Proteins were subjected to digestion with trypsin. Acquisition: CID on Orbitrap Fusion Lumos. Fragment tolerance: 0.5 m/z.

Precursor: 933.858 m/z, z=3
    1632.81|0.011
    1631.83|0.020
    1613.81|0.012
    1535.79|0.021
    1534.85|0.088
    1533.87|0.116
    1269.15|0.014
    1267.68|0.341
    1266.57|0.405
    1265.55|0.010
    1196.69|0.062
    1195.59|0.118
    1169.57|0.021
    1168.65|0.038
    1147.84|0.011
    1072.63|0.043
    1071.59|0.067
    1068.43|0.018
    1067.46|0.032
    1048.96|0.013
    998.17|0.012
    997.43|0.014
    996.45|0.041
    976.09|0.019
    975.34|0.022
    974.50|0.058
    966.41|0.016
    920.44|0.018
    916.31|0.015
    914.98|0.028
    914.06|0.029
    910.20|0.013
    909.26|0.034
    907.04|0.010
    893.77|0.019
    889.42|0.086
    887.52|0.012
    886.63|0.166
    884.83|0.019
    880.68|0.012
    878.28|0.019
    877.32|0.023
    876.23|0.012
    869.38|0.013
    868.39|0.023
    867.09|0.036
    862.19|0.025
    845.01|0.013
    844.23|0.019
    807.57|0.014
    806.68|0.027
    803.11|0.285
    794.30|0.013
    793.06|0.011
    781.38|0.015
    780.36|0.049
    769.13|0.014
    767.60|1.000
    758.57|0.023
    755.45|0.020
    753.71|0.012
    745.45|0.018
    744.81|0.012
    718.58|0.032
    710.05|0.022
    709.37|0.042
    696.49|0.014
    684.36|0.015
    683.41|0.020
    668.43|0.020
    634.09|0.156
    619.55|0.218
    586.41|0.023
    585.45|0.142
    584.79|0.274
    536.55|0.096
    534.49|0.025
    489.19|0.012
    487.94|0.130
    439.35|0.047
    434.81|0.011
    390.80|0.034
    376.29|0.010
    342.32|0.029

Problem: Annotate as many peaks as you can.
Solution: 767.60 -> y12++ or b14-H3PO4++, 1266.57 -> b11, 1267.68 -> b11 13C, 803.11 -> y13++, 584.79 -> y9++, 619.55 -> y10-H3PO4++, 634.09 -> b11++, 487.94 -> y7++, 1195.59 -> b10, 1533.87 -> y12 or b14-H3PO4, 536.55 -> y8++, 1071.59 -> y8, 1196.69 -> b10 13C, 974.50 -> y7, 780.36 -> y5, 439.35 -> y6++, 1072.63 -> y8 13C, 996.45 -> b8, 1168.65 -> y9, 867.09 -> y14++, 390.80 -> y5++, 1067.46 -> b9, 342.32 -> y4++, 877.32 -> y6, 868.39 -> b7, 975.34 -> y7 13C, 1169.57 -> y9 13C, 683.41 -> y4, 755.45 -> b6, 1068.43 -> b9 13C, 781.38 -> y5 13C, 997.43 -> b8 13C, 869.38 -> b7 13C

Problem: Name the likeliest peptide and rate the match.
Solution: [TMT6plex]-AAALQALQAQAPTS[Phospho]PPPPPPPLK[TMT6plex] - 0.95

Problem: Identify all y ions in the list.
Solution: y4, y5, y6, y7, y8, y9, y13 and y14.

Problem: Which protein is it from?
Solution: Zinc finger protein 579 (ZNF579, Q8NAF0), residues 470 to 492.

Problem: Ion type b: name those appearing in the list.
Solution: b6, b7, b8, b9, b10 and b11.